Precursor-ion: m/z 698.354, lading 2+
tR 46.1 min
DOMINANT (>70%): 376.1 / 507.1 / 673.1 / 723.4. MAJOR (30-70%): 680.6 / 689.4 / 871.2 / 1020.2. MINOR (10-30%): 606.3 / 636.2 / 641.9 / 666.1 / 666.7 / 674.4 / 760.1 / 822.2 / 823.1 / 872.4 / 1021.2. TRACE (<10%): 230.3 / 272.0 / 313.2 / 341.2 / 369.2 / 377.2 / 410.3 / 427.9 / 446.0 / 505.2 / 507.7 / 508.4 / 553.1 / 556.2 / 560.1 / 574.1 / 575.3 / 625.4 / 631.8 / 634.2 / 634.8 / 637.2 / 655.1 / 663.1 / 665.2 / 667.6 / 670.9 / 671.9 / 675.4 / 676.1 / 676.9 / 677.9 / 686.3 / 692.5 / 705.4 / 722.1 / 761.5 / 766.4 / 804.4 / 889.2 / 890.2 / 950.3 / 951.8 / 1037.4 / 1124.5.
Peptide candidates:
1. [Acetyl]-AASSSQVSEMK[TMT6plex] | 99%
Modifications: acetylation on the N-terminus and a TMT 6/10/11-plex tag on K11
Intensity explained: 64%
Cleavages seen: 10 of 10
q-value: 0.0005
Protein match: Proline-rich transmembrane protein 2 (Prrt2, E9PUL5)
Location: 2-12
What each peak is: 272.0: b3, 376.1: y1, 377.2: y1 M+1, 446.0: b5, 507.1: y2, 556.2: b6-H2O, 574.1: b6, 575.3: b6 M+1, 606.3: y9^2, 636.2: y3, 637.2: y3 M+1, 641.9: y10^2, 655.1: b7-H2O, 673.1: b7, 689.4: precursor-H2O^2, 760.1: b8, 804.4: y5-H2O, 822.2: y5, 871.2: b9-H2O, 872.4: b9-H2O M+1, 889.2: b9, 890.2: b9 M+1, 950.3: y6, 1020.2: b10, 1021.2: b10 M+1, 1037.4: y7, 1124.5: y8

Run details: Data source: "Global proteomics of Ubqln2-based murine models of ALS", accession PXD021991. Organisms in this study: Homo sapiens and Mus musculus. Recorded for this sample: material: hippocampus; tmt channels: Ubqln2 knockout and wild type littermates mixed; method: TMT10-plex SPS-MS3, Orbitrap Fusion; fraction: 6. The digestion used trypsin. Ion dissociation was performed by CID. Fragment tolerance: 0.5 m/z.